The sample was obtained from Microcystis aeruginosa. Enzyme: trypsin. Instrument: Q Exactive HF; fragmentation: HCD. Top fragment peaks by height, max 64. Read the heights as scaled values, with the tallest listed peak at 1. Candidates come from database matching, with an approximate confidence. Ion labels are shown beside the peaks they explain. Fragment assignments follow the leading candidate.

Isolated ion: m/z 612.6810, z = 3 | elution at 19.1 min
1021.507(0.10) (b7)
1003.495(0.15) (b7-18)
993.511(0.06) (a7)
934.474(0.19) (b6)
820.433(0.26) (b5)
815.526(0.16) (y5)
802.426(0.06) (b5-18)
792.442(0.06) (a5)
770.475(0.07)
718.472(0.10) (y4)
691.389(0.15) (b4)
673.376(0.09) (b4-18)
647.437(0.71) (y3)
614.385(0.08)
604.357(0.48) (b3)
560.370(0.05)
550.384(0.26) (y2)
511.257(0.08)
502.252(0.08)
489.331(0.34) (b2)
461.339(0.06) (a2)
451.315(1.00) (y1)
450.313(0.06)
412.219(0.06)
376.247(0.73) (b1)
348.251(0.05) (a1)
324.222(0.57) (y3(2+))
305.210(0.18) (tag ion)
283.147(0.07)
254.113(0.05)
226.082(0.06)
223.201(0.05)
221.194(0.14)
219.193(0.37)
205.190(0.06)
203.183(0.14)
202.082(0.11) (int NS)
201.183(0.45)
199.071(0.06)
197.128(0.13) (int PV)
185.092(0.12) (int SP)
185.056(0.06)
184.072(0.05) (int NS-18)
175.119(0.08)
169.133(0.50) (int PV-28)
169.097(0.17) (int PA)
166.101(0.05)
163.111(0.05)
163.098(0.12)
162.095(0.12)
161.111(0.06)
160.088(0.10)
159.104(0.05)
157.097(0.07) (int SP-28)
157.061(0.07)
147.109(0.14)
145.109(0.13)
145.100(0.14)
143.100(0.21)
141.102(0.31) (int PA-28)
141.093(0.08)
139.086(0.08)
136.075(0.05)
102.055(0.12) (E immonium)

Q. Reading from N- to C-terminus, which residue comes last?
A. Lysine, i.e. K.

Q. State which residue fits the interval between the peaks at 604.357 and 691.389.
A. Gap: 87.032 | Match: serine (S) | Residue mass: 87.032

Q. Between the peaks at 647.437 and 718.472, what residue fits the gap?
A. Peak-to-peak difference 71.035; matches alanine (A), residue mass 71.037.

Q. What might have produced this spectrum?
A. [iTRAQ8plex]-AIDSENSPAPVK[iTRAQ8plex], probability 99%

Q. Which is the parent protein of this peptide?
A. Magnesium-protoporphyrin IX monomethyl ester [oxidative] cyclase (acsF, B0JQ22), residues 313 to 324.

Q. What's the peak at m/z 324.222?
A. At m/z 324.222 the ion is y3(2+), which denotes the last 3 residues (PVK), charge 2+.